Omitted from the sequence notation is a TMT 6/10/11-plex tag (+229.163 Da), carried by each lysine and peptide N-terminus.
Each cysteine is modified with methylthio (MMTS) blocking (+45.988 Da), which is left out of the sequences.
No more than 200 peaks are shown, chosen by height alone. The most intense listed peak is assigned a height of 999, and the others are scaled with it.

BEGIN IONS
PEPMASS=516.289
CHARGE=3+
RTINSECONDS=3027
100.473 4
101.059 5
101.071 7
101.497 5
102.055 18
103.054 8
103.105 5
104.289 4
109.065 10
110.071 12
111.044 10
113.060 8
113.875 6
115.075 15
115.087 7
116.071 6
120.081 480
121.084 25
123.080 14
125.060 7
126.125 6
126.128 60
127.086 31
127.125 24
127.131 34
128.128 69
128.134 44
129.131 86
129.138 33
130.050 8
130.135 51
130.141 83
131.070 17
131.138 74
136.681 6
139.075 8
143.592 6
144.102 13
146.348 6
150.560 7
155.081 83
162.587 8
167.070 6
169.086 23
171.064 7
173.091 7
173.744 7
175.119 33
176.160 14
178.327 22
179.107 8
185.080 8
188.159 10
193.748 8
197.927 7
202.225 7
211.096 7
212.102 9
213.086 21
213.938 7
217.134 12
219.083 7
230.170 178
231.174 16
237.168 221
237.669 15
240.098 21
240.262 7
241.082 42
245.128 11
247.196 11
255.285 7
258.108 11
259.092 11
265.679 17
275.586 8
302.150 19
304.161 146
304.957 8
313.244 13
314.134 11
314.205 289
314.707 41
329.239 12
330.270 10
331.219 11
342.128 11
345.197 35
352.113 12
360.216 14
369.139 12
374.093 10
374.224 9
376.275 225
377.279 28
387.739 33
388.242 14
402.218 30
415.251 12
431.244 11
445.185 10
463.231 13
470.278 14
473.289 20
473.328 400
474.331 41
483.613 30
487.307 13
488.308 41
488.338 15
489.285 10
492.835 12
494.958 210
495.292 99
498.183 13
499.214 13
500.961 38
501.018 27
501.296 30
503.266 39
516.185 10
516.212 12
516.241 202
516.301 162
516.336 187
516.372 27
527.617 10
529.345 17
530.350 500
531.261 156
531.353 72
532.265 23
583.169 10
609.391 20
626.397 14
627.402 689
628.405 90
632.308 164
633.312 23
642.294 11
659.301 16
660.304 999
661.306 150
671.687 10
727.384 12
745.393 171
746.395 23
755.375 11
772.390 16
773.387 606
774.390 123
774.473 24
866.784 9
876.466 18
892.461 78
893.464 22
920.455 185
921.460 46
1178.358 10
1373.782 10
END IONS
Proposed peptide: N[+0.9840]GEEIFPGPK (99%)
Chemical formula: C65[13C]8H113N13[15N]2O21
Share of listed intensity explained: 77%
Backbone bonds with an ion: 9 of 9
Species: Mus musculus
Neutral mass: 1545.845 Da
Order taken from the database: none
Marked peaks: immonium E = 102.055, immonium F = 120.081, immonium F isotope = 121.084, reporter = 126.125, reporter = 126.128, int PG-CO = 127.086, reporter = 127.125, reporter = 127.131, reporter = 128.128, reporter = 128.134, reporter = 129.131, reporter = 129.138, reporter = 130.135, reporter = 130.141, reporter = 131.138, int PG = 155.081, int FP-CO = 217.134, cleaved tag = 230.170, cleaved tag isotope = 231.174, y2++ = 237.168, y2++ isotope = 237.669, int EE-H2O = 241.082, int FP = 245.128, int EE = 259.092, y3++ = 265.679, int FPG = 302.150, y4++ = 314.205, y4++ isotope = 314.707, b1 = 345.197, a2 = 374.224, y1 = 376.275, y1 isotope = 377.279, y5++ = 387.739, y5++ isotope = 388.242, b2 = 402.218, y2 = 473.328, y2 isotope = 474.331, a3 = 503.266, y3 = 530.350, b3 = 531.261, y3 isotope = 531.353, b3 isotope = 532.265, y4-H2O = 609.391, y4 = 627.402, y4 isotope = 628.405, a4 = 632.308, a4 isotope = 633.312, b4-H2O = 642.294, b4 = 660.304, b4 isotope = 661.306, a5 = 745.393, a5 isotope = 746.395, b5-H2O = 755.375, b5 = 773.387, b5 isotope = 774.390, y5 = 774.473, a6 = 892.461, a6 isotope = 893.464, b6 = 920.455, b6 isotope = 921.460

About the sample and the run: organism=Mus musculus. Experimental condition: strain: C57BL/6J; material: quadriceps muscle; extract: TiO2 phosphopeptide enrichment (acetyl-lysine flow-through); sex: male; mixed groups: young, aged, aged + Corylin, pooled reference. Proteolysis: trypsin. Data were collected on Orbitrap Fusion Lumos.